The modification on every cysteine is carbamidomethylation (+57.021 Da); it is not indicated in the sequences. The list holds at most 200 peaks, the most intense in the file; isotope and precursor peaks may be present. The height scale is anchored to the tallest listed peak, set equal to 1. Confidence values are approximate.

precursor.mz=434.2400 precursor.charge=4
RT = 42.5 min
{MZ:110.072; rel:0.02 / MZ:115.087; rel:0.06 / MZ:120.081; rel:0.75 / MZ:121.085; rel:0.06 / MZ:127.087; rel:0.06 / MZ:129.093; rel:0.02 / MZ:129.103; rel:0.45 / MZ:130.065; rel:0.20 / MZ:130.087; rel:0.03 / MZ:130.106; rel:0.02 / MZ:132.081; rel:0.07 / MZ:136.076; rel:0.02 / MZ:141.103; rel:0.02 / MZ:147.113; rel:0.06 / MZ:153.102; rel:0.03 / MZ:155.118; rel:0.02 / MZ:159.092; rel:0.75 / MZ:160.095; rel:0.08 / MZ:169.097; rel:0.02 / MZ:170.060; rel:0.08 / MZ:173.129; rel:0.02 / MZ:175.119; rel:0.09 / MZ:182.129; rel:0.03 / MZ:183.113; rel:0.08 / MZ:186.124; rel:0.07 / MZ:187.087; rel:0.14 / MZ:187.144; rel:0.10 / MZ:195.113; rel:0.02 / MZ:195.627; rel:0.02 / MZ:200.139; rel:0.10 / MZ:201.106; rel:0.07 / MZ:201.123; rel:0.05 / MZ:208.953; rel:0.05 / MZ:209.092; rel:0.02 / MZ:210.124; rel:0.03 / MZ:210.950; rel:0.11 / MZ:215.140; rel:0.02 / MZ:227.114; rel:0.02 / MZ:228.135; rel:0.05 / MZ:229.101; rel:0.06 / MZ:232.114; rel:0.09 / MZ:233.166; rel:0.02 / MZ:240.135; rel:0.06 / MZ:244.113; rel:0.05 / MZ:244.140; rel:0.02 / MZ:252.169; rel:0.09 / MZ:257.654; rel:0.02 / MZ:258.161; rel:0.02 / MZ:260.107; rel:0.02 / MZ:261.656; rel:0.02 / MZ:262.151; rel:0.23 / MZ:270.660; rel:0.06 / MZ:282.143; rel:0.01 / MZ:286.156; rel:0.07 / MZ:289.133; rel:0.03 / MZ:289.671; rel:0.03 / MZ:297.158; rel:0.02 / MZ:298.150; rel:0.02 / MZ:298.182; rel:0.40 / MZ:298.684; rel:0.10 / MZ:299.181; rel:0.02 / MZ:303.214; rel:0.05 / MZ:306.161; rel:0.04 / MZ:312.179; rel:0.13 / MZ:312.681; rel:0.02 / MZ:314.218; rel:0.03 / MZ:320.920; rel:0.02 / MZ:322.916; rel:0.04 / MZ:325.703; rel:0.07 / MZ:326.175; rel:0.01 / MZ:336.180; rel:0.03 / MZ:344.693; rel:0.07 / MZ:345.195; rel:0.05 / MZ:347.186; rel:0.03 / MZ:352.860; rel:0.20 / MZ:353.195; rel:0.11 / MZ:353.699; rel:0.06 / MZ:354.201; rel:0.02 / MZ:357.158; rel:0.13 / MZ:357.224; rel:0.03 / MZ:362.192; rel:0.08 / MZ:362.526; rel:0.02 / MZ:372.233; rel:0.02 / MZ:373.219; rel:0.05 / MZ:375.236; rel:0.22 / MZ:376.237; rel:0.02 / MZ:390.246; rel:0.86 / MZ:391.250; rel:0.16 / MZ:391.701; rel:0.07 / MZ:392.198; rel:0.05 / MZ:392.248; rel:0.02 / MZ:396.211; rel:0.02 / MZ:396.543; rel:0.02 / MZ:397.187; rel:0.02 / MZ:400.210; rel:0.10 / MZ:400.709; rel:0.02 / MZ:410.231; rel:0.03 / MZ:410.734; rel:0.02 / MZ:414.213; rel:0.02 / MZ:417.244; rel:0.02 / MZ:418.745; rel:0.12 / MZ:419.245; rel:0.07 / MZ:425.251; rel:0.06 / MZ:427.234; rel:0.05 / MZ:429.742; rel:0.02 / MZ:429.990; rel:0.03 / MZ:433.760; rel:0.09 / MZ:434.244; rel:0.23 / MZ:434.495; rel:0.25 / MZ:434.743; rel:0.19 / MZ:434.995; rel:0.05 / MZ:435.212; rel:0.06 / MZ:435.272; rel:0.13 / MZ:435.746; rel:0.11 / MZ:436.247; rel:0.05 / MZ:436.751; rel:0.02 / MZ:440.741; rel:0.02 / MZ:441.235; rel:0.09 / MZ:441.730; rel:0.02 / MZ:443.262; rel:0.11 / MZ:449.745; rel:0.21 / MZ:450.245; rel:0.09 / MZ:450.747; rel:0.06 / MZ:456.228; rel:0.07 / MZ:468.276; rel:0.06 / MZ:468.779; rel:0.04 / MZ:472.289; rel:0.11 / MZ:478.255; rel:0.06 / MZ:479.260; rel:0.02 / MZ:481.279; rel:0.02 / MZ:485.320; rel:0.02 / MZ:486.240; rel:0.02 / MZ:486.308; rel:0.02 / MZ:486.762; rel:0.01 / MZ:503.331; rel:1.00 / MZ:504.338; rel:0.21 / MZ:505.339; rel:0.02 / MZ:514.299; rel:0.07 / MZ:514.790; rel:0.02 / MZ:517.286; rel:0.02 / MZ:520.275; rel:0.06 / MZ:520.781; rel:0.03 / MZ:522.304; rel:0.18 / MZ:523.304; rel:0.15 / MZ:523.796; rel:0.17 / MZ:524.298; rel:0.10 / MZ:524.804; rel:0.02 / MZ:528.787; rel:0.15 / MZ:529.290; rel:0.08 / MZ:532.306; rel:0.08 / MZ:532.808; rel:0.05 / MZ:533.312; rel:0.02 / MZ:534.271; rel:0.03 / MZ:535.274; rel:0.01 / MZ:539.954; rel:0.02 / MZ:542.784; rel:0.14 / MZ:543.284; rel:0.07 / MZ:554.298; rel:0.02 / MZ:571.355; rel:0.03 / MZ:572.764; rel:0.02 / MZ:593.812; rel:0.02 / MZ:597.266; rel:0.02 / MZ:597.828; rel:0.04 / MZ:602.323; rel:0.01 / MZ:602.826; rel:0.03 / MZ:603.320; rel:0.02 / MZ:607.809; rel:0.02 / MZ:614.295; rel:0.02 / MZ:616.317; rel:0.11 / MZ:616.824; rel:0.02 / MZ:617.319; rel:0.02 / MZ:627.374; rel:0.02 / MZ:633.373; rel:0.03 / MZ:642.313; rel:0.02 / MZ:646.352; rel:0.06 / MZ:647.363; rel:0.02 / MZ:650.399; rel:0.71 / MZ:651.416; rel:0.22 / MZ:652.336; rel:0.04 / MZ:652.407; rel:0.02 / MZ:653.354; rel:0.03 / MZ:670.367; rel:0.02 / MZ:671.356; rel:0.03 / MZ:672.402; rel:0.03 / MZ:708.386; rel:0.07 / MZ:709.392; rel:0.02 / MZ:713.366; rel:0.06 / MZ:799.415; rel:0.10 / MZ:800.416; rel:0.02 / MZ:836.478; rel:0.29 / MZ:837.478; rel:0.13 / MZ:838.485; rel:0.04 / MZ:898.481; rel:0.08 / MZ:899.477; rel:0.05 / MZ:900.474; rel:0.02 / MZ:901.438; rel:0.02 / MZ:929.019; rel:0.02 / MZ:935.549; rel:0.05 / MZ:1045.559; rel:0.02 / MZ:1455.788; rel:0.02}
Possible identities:
- GKKEPMQVWFLSRK [0.90]
Mods: none; Chemical formula: C80H128N22O19S; Error: -7.9 ppm; Protein: Guanylate cyclase soluble subunit beta-1 (GUCY1B1, Q02153); Protein positions: 594-607; Species: Homo sapiens; Neutral mass: 1732.931 Da; Order not shown by the fragments: G1-K2
Labelled peaks: 147.113 [y1 +K] | 303.214 [y2 +R] | 390.246 [y3 +S] | 195.627 [y3²⁺] | 503.331 [y4 +L] | 252.169 [y4²⁺] | 650.399 [y5 +F] | 325.703 [y5²⁺] | 836.478 [y6 +W] | 418.745 [y6²⁺] | 935.549 [y7 +V] | 468.276 [y7²⁺] | 532.306 [y8²⁺ +Q] | 597.828 [y9²⁺ +M] | 646.352 [y10²⁺ +P] | 186.124 [b2 +GK] | 314.218 [b3 +K] | 443.262 [b4 +E] | 270.660 [b5²⁺ +P] | 671.356 [b6 +M] | 336.180 [b6²⁺] | 799.415 [b7 +Q] | 400.210 [b7²⁺] | 898.481 [b8 +V] | 449.745 [b8²⁺] | 542.784 [b9²⁺ +W] | 362.192 [b9³⁺] | 616.317 [b10²⁺ +F] | 129.103 [y1-H2O] | 130.087 [y1-NH3] | 372.233 [y3-H2O] | 373.219 [y3-NH3] | 485.320 [y4-H2O] | 486.308 [y4-NH3] | 633.373 [y5-NH3] | 410.231 [y6-NH3²⁺] | 523.796 [y8-NH3²⁺] | 169.097 [b2-NH3] | 425.251 [b4-H2O] | 522.304 [b5-H2O] | 261.656 [b5-H2O²⁺] | 262.151 [b5-NH3²⁺] | 391.701 [b7-NH3²⁺] | 440.741 [b8-H2O²⁺] | 441.235 [b8-NH3²⁺] | 534.271 [b9-NH3²⁺] | 607.809 [b10-NH3²⁺] | 429.742 [parent-H2O⁴⁺] | 429.990 [parent-NH3⁴⁺] | 434.244 [parent⁴⁺] | 173.129 [LS-CO internal] | 183.113 [LS-H2O internal] | 200.139 [QV-CO internal] | 201.106 [PM-CO internal] | 201.123 [LS internal] | 228.135 [QV internal] | 229.101 [PM internal] | 232.114 [MQ-CO internal] | 244.140 [SR internal] | 258.161 [VW-CO internal] | 260.107 [MQ internal] | 286.156 [VW internal] | 357.158 [PMQ internal] | 357.224 [LSR internal] | 414.213 [QVW internal] | 456.228 [PMQV internal] | 486.240 [KEPM internal] | 120.081 [Imm-F] | 159.092 [Imm-W] | 121.085 [Imm-F+i] | 130.106 [y1-H2O+i] | 160.095 [Imm-W+i] | 362.526 [b9³⁺+i] | 391.250 [y3+i] | 392.198 [b7-NH3²⁺+i] | 400.709 [b7²⁺+i] | 410.734 [y6-NH3²⁺+i] | 419.245 [y6²⁺+i] | 434.495 [parent⁴⁺+i] | 434.743 [parent⁴⁺+2i] | 434.995 [parent⁴⁺+3i] | 450.245 [b8²⁺+i] | 450.747 [b8²⁺+2i] | 468.779 [y7²⁺+i] | 504.338 [y4+i] | 505.339 [y4+2i] | 524.298 [y8-NH3²⁺+i] | 524.804 [y8-NH3²⁺+2i] | 532.808 [y8²⁺+i] | 533.312 [y8²⁺+2i] | 543.284 [b9²⁺+i] | 616.824 [b10²⁺+i] | 800.416 [b7+i] | 837.478 [y6+i] | 838.485 [y6+2i] | 899.477 [b8+i] | 900.474 [b8+2i]

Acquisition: Sample organism: Homo sapiens. Protease used: trypsin. Fragmentation = HCD.